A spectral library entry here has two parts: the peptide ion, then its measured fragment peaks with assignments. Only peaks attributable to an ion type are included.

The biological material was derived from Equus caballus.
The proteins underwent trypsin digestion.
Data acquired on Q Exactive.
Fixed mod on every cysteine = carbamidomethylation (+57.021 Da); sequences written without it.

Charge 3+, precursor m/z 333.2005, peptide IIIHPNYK
101.11:3 [imm(K)]
110.07:100 [imm(H)]
129.10:88 [y(1)-H2O]
130.09:35 [y(1)-NH3]
136.08:43 [imm(Y)]
147.11:46 [y(1)]
199.18:21 [a(2)]
310.18:12 [y(2)]
329.67:11 [y(5)^2]
364.23:6 [int IIH]
375.17:6 [int PNY]
424.22:7 [y(3)]
521.27:30 [y(4)]
Confidence in the match: very high, 99%

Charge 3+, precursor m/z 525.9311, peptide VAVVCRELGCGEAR
133.04:18 [imm(C(cam))]
143.12:79 [a(2)]
158.09:27 [y(1)-NH3]
171.11:65 [b(2)]
175.12:51 [y(1)]
246.16:46 [y(2)]
604.27:29 [y(10)^2]
649.27:20 [y(6)]
653.80:62 [y(11)^2]
703.34:100 [y(12)^2]
738.86:51 [y(13)^2]
Confidence in the match: very high, 99%

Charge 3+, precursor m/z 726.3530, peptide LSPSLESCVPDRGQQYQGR
112.09:6 [imm(R-NH3)]
136.08:6 [imm(Y)]
157.10:46 [int SP-CO]
158.09:6 [y(1)-NH3]
167.08:31 [int SP-H2O]
173.13:39 [a(2)]
175.12:23 [y(1)]
185.09:54 [int SP]
201.12:20 [b(2)]
215.14:5 [int LE-CO]
243.13:6 [int LE]
248.07:5 [int SC]
254.11:9 [int SPS-H2O]
272.13:6 [int SPS]
280.17:24 [b(3)-H2O]
298.18:14 [b(3)]
330.17:5 [int SLE]
427.22:10 [int PSLE]
496.76:38 [y(8)^2]
514.25:4 [int PSLES]
523.26:4 [y(4)]
602.80:38 [y(10)^2]
652.33:9 [y(11)^2]
659.65:15 [y(17)^3]
732.34:21 [y(12)^2]
775.86:82 [y(13)^2]
831.38:7 [y(14)-H2O^2]
831.88:11 [y(14)-NH3^2]
836.40:9 [y(7)]
840.38:77 [y(14)^2]
896.92:60 [y(15)^2]
931.43:15 [y(16)-H2O^2]
940.44:100 [y(16)^2]
980.46:5 [y(17)-NH3^2]
988.97:46 [y(17)^2]
992.50:6 [y(8)]
1032.48:5 [y(18)^2]
1032.98:9 [y(18)^2+i]
1187.56:18 [y(10)-NH3]
Confidence in the match: very high, 99%